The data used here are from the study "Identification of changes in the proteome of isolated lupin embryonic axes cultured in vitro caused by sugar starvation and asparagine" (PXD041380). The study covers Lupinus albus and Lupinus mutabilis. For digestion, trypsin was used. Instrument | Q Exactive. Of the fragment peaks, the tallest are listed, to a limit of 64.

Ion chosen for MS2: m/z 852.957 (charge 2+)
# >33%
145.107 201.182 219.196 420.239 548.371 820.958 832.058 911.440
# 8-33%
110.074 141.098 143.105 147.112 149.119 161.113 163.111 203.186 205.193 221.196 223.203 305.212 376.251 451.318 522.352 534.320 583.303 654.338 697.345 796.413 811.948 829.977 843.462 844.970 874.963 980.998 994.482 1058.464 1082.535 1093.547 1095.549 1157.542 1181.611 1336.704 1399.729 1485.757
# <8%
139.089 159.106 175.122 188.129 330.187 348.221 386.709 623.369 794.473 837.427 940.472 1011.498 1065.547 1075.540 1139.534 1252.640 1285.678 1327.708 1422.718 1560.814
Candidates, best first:
1. (itraq8)-DYNVDM(ox)VPK(itraq8) | 0.99
Modifications: an iTRAQ 8-plex tag on the N-terminus, oxidation on M6 and an iTRAQ 8-plex tag on K9; Calculated mass: 1703.9014 Da; Backbone bonds with an ion: 7 of 8; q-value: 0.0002; Measured neutral mass: 1703.899 Da; Residues whose order the peaks leave open: M6-V7
Peak identities: parent-CH4SO 2+ (820.958), y2 (548.371), b1 (420.239), b5 (911.440), y1 (451.318), b3 (697.345), b7-CH4SO (1093.547), tag ion (305.212), b6-CH4SO (994.482), b7 (1157.542), b4 (796.413), b2 (583.303), y8 (1285.678), b7-H2O (1139.534), y4 (794.473)